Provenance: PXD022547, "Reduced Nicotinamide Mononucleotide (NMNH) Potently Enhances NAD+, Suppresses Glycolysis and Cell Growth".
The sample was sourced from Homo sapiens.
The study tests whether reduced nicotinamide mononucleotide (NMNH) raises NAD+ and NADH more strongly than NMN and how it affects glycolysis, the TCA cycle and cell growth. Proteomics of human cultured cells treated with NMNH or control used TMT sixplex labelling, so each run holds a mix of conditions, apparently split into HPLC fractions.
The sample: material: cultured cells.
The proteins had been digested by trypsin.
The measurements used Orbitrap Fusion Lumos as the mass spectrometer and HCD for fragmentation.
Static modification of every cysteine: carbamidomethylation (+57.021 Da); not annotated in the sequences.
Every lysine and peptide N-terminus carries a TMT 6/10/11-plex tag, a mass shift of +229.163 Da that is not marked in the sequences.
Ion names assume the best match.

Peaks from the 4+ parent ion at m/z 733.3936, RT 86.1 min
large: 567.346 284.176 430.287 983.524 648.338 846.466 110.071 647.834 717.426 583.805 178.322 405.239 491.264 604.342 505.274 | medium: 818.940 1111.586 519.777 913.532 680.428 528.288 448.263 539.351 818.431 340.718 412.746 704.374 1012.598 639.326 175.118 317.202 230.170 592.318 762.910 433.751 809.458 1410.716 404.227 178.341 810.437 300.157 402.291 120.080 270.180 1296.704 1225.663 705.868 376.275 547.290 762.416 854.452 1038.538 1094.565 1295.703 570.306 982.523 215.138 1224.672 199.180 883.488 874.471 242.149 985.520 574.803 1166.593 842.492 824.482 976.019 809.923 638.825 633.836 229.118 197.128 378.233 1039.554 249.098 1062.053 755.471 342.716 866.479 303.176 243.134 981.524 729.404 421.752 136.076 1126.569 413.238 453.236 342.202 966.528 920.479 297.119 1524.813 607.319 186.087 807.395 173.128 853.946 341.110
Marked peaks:
m/z 110.071: imm. H
m/z 175.118: y1
m/z 186.087: GQ internal
m/z 215.138: LE-CO internal
m/z 229.118: LD internal
m/z 230.170: cleaved tag
m/z 242.149: QL internal
m/z 243.134: LE internal
m/z 284.176: b3 2+
m/z 300.157: LEG internal
m/z 303.176: y2
m/z 317.202: b1
m/z 340.718: b4 2+
m/z 342.202: LLD internal
m/z 402.291: a2
m/z 404.227: y3
m/z 405.239: b5 2+
m/z 413.238: LLDA internal
m/z 430.287: b2
m/z 433.751: b6 2+
m/z 491.264: b7 2+
m/z 505.274: y4
m/z 519.777: b8 2+
m/z 539.351: a3
m/z 547.290: y9-H2O 2+
m/z 567.346: b3
m/z 574.803: b9-H2O 2+
m/z 583.805: b9 2+
m/z 604.342: y5
m/z 638.825: b10-H2O 2+
m/z 639.326: b10-NH3 2+
m/z 647.834: b10 2+
m/z 648.338: b10 2+ isotope
m/z 680.428: b4
m/z 704.374: b11 2+
m/z 705.868: y12 2+
m/z 717.426: y6
m/z 762.416: y13 2+
m/z 809.923: b13-NH3 2+
m/z 810.437: y14-NH3 2+
m/z 818.431: b13 2+
m/z 818.940: b13 2+ isotope
m/z 846.466: y7
m/z 853.946: b14 2+
m/z 874.471: y15-NH3 2+
m/z 966.528: y17-H2O 2+
m/z 981.524: b7
m/z 983.524: y8
m/z 1038.538: b8
m/z 1094.565: y9-NH3
m/z 1111.586: y9
m/z 1166.593: b9
m/z 1224.672: y10
m/z 1295.703: y11
m/z 1296.704: y11 isotope
Candidate sequences:
- SIHLEGDGQQLLDALQHELVTTQR, 0.99
Modified residues: only the fixed ones
Monoisotopic mass: 2929.5460 Da
Mass error: -0.3 ppm
Share of listed intensity explained: 73%
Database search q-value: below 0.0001
Organism: Homo sapiens
Measured neutral mass: 2929.545 Da
Order not fixed by the main ion series: none